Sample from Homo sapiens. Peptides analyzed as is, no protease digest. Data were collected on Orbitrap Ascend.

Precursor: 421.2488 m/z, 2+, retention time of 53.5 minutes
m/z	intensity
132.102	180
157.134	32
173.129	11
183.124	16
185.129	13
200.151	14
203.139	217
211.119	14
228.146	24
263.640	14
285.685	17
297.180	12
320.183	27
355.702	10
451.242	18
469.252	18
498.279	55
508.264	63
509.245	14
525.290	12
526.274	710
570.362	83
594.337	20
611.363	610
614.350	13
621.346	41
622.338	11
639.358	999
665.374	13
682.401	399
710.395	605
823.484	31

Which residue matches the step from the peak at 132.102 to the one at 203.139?
Measured gap 71.037 versus residue mass 71.037: a match to alanine (A).

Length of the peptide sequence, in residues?
Residue count: 9.

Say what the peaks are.
132.102 (y1 +L), 203.139 (y2 +A), 614.350 (y7), 228.146 (b2 +RA), 469.252 (b5 +PGS), 526.274 (b6 +G), 263.640 (b6²⁺), 639.358 (b7 +L), 320.183 (b7²⁺), 710.395 (b8 +A), 355.702 (b8²⁺), 185.129 (y2-H2O), 211.119 (b2-NH3), 451.242 (b5-H2O), 508.264 (b6-H2O), 509.245 (b6-NH3), 621.346 (b7-H2O), 200.151 (a2), 498.279 (a6), 611.363 (a7), 682.401 (a8)

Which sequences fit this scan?
RAPGSGLAL
P(correct): 99%
Could also be: none close

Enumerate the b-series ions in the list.
b2, b5, b6, b7 and b8.

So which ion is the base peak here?
m/z 639.358 is labelled b7, which refers to the first 7 residues (RAPGSGL), charge 1+.

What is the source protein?
Epiplakin (EPPK1, P58107), residues 220 to 228.

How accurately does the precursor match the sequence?
Theoretical m/z = 421.2482, thus error = +1.5 ppm.